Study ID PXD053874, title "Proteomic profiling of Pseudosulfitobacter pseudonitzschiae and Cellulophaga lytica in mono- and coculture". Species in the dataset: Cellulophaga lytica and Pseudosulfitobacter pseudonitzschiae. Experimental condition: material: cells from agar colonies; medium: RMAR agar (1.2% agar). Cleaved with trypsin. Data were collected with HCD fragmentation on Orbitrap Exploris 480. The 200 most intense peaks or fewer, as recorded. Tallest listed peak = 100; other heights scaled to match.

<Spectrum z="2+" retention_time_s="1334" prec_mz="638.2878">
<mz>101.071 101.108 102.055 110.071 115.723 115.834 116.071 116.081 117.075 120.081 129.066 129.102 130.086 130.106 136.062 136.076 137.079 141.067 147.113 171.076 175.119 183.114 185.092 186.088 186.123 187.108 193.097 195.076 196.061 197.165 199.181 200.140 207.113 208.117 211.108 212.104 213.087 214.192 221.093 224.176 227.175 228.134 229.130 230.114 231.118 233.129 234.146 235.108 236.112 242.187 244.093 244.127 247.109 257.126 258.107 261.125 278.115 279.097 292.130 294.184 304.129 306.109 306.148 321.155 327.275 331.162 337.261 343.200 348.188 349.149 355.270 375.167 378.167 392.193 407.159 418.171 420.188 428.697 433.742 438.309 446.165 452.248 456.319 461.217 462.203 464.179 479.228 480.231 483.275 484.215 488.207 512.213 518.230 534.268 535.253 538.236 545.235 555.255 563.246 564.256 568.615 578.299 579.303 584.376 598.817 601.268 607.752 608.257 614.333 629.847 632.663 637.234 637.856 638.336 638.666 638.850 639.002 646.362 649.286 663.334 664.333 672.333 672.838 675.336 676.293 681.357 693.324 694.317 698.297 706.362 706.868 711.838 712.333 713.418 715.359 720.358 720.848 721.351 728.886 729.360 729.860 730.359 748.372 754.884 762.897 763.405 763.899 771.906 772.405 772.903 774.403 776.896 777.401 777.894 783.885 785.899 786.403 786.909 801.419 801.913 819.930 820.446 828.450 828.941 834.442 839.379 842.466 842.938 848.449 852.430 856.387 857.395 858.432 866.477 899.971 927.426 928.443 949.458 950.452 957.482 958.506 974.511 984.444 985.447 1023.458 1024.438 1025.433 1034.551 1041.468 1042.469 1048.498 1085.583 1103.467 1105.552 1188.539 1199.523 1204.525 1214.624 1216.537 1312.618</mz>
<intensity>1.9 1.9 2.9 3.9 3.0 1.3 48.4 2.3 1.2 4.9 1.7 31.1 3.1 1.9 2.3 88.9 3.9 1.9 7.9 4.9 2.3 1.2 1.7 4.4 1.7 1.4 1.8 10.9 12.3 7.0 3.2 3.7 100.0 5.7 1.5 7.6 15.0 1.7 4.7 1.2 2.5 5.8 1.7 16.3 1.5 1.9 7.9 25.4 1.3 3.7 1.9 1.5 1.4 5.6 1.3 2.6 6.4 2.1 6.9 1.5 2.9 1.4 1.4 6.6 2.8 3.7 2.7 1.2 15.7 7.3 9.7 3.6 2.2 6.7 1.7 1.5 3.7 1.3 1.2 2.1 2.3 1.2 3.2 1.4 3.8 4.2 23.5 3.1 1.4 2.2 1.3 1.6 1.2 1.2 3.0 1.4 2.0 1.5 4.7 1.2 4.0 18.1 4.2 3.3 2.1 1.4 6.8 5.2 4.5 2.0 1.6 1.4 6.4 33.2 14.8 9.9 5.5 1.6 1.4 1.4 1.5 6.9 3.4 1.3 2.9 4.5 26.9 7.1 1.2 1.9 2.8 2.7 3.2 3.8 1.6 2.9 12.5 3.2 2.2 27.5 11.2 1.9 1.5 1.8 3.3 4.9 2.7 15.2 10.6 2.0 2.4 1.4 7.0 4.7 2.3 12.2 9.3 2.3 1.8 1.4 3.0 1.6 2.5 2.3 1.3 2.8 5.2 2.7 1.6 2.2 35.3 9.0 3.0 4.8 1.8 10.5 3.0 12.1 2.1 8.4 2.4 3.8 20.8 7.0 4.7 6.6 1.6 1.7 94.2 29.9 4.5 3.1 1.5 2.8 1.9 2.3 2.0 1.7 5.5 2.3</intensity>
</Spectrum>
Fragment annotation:
147.11: y1 +K
234.15: y2 +S
348.19: y3 +N
479.23: y4 +M
578.30: y5 +V
693.32: y6 +D
856.39: y7 +Y
428.70: y7++
927.43: y8 +A
984.44: y9 +G
1041.47: y10 +G
1204.53: y11 +Y
235.11: b2 +AY
292.13: b3 +G
349.15: b4 +G
420.19: b5 +A
129.10: y1-H2O
130.09: y1-NH3
331.16: y3-NH3
461.22: y4-H2O
462.20: y4-NH3
676.29: y6-NH3
484.22: y9-NH3++
1023.46: y10-H2O
207.11: a2
321.16: a4
392.19: a5
101.07: internal GA-CO
129.07: internal GA
186.09: internal GGA
193.10: internal YG-CO
221.09: internal YG
231.12: internal VM
278.12: internal YGG
279.10: internal YD
378.17: internal YDV
407.16: internal GAYD
101.11: imm. K
136.08: imm. Y
130.11: y1-H2O iso1
137.08: imm. Y iso1
208.12: a2 iso1
236.11: b2 iso1
480.23: y4 iso1
579.30: y5 iso1
857.40: y7 iso1
985.45: y9 iso1
1042.47: y10 iso1
Match: AYGGAYDVMNSK
Confidence: 99%
PTMs: none
Chemical formula: C55H82N14O19S
Calculated mass: 1274.5601 Da
Bond coverage: 11 of 11
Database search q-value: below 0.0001
From protein: Propionyl-CoA carboxylase beta chain (Celly_2421, F0RHH2)
Position in protein: 402-413
Probable co-eluting peptide: KIITQEEDKEENIINP (3+, m/z 638.34): y1 116.07, y2 230.11, b2 242.19, y3 343.20, b3 355.27, b4 456.32, b5 584.38, b6 713.42, b7 842.47, b9 1085.58, b10 1214.62